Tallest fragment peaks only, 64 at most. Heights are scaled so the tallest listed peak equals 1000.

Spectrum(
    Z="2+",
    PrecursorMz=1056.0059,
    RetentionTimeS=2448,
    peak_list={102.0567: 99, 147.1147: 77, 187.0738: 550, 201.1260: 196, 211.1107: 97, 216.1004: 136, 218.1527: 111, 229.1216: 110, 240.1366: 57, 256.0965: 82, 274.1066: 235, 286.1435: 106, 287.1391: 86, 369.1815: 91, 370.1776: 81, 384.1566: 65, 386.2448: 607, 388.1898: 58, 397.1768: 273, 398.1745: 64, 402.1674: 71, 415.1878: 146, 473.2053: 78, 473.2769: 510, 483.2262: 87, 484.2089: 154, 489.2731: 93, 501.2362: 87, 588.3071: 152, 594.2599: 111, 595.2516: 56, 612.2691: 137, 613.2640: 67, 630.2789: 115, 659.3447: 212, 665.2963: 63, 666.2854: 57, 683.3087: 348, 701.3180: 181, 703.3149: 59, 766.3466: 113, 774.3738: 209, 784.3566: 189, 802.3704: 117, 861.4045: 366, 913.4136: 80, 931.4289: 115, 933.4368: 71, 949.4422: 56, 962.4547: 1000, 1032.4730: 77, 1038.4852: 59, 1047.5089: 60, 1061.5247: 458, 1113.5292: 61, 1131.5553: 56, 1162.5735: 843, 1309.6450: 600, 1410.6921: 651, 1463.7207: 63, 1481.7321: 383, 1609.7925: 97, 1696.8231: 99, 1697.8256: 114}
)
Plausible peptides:
1. EVGESQATFTVTSDADSPAAK - 99%
Modified residues: none
Elemental formula: C88H139N23O37
Error: +12.8 ppm
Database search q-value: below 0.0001
Measured neutral mass: 2109.997 Da
Order not fixed by the main ion series: E1-V2, P18-A19
Annotated peaks: y1 147.1147, y2 218.1527, y4 386.2448, y5 473.2769, y6 588.3071, y7 659.3447, y8 774.3738, y9 861.4045, y10 962.4547, y11 1061.5247, y12 1162.5735, y13 1309.6450, y14 1410.6921, y15 1481.7321, y16 1609.7925, y17 1696.8231, b2 229.1216, b3 286.1435, b4 415.1878, b6 630.2789, b7 701.3180, b8 802.3704, b9 949.4422, y15-H2O 1463.7207, y19-NH3++ 933.4368, b2-H2O 211.1107, b4-H2O 397.1768, b5-H2O 484.2089, b6-H2O 612.2691, b7-H2O 683.3087, b8-H2O 784.3566, b9-H2O 931.4289, b10-H2O 1032.4730, b11-H2O 1131.5553, a1 102.0567, a2 201.1260, internal GE 187.0738, internal SQ 216.1004, internal PAA 240.1366, internal GES-H2O 256.0965, internal GES 274.1066, internal SQA 287.1391, internal SQAT 388.1898, internal GESQ 402.1674, y17 isotope 1697.8256

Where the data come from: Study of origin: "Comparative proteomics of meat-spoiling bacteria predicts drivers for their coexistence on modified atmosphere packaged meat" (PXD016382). The sample: material: bacterial cells; medium: meat simulation medium; time: exponential growth phase. The proteins underwent trypsin digestion. Precursors were fragmented using HCD; instrument: Q Exactive HF-X.